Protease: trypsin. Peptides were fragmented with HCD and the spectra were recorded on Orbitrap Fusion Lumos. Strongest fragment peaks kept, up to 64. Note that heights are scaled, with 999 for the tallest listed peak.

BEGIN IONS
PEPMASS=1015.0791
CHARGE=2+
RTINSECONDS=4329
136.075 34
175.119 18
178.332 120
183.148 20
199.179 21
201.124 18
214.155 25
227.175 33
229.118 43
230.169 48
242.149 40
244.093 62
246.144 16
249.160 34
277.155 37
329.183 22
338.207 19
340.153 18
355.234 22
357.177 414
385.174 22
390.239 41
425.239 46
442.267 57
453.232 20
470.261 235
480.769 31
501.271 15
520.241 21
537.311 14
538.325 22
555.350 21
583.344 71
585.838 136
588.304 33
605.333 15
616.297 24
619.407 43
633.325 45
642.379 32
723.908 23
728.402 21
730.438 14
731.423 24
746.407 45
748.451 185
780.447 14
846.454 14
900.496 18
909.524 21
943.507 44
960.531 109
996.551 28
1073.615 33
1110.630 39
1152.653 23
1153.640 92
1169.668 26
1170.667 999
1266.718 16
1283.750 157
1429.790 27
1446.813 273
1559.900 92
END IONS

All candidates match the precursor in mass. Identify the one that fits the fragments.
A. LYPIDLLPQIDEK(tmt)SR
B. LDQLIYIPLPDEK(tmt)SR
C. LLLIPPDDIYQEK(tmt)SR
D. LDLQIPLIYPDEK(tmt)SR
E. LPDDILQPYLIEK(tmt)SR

LDQLIYIPLPDEK(tmt)SR, choice B.

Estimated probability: 99%
Matched peaks: y8 (1170.667), b3 (357.177), y10 (1446.813), b4 (470.261), y4 (748.451), y9 (1283.750), y8 2+ (585.838), y6 (960.531), y11 (1559.900), y8-NH3 (1153.640), b5 (583.344), int DQ (244.093), a4 (442.267), tag ion (230.169), b6 (746.407), y6-NH3 (943.507), b2 (229.118), y3 (619.407), int LIY (390.239), int QL (242.149), int IY (277.155), int IY-CO (249.160), Y immonium (136.075), y7 (1073.615), int LI (227.175), y9 2+ (642.379), y10-NH3 (1429.790), int QL-CO (214.155), y4-NH3 (731.423), y10 2+ (723.908), y8-H2O (1152.653), a3 (329.183), int QLI (355.234), a5 (555.350), b6-H2O (728.402), int LI-CO (199.179), int PLPDEK(tmt) (909.524), b4-NH3 (453.232), b3-NH3 (340.153), y1 (175.119), a2 (201.124), y9-NH3 (1266.718), y5-NH3 (846.454), y4-H2O (730.438), y11 2+ (780.447), y7 2+ (537.311)